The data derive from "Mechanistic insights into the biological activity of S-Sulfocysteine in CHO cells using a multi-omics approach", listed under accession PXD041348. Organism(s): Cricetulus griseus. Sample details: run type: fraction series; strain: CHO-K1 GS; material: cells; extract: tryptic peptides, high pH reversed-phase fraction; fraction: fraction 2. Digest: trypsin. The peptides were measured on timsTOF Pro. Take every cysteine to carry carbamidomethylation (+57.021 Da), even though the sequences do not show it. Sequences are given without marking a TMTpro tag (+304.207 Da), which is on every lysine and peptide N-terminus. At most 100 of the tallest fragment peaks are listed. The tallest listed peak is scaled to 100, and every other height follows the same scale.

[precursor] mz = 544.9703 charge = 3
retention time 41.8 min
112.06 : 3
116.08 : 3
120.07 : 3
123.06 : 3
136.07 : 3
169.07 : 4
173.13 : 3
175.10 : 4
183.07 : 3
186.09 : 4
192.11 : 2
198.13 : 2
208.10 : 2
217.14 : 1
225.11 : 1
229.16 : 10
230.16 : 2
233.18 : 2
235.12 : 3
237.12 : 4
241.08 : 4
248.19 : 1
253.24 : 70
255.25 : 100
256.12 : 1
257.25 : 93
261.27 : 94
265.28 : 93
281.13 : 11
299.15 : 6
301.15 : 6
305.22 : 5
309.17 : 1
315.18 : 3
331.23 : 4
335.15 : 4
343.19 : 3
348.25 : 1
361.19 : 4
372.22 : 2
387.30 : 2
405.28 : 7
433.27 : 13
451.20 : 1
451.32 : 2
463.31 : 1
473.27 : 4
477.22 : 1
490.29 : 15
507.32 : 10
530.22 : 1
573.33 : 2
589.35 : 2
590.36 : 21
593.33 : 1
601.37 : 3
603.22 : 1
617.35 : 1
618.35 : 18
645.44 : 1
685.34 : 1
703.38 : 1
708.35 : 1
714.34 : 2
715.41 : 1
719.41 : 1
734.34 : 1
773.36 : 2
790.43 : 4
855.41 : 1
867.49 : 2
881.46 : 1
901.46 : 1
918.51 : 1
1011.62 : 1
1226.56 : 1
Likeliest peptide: QGQPQAGGD(-h2o)GK
Certainty: less likely
Precursor neutral mass: 1631.889 Da
Peak labels: a1 = 405.28 | b1 = 433.27 | y1 = 451.32 | b2-NH3 = 473.27 | b2 = 490.29 | a3 = 590.36 | b3 = 618.35 | b4 = 715.41 | y5 = 719.41 | y6 = 790.43 | y7-NH3 = 901.46 | y7 = 918.51